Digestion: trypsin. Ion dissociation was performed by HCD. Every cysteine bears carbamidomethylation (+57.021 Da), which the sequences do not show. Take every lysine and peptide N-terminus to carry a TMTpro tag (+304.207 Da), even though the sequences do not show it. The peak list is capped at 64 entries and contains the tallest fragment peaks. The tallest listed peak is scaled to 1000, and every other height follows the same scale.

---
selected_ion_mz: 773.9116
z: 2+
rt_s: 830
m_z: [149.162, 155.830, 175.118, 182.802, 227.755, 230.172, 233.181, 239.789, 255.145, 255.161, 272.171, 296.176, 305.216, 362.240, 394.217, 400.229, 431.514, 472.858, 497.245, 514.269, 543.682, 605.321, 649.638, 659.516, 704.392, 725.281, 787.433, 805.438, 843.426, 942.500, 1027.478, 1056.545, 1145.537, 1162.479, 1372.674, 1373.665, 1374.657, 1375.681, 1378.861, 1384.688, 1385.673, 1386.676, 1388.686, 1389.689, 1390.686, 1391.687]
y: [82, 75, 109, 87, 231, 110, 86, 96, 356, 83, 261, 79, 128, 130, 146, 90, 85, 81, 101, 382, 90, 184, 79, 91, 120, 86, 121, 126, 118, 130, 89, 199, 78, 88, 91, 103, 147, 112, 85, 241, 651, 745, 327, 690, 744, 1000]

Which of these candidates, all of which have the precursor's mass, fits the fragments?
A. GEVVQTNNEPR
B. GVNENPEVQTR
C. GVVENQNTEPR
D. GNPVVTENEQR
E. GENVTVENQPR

Choose E, GENVTVENQPR. Ion matches (b and y): 4 for A, 4 for B, 3 for C, 2 for D and 11 for E.

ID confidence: firm
Peak assignments: {"175.12": "y1", "272.17": "y2", "400.23": "y3", "514.27": "y4", "843.43": "y7", "942.50": "y8", "1056.55": "y9", "362.24": "b1", "605.32": "b3", "704.39": "b4", "805.44": "b5", "255.15": "y2-NH3", "497.25": "y4-NH3", "787.43": "b5-H2O", "305.22": "whole tag"}